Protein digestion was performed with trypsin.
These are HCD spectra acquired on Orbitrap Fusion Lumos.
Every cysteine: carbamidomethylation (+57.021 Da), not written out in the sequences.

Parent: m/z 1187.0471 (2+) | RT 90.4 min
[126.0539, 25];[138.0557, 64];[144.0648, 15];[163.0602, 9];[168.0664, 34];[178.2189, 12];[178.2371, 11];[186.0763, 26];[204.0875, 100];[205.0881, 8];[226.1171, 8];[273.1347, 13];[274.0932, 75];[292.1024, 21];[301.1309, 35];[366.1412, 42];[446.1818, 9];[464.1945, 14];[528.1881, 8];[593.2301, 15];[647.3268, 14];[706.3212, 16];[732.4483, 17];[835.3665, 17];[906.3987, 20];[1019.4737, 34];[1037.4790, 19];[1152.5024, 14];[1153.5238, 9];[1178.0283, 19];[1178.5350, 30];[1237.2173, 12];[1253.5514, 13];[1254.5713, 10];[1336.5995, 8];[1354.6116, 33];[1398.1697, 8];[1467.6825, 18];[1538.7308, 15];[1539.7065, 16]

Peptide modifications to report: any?
None.

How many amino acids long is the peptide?
20 residues long.

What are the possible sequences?
HYYELEALTTDFQDWAGASR
Estimated confidence: very strong, 99%

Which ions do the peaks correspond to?
y6 647.33, y9 +FQD 1037.48, y10 +D 1152.50, y11 +T 1253.55, y12 +T 1354.61, y13 +L 1467.68, y14 +A 1538.73, b2 +HY 301.13, b3 +Y 464.19, b4 +E 593.23, b5 +L 706.32, b6 +E 835.37, b7 +A 906.40, b8 +L 1019.47, b11 +TTD 1336.60, b3-H2O 446.18, a2 273.13, p-H2O(2+) 1178.03, p-NH3(2+) 1178.54

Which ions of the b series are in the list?
b2, b3, b4, b5, b6, b7, b8 and b11.

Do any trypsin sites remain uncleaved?
Missed cleavages: none.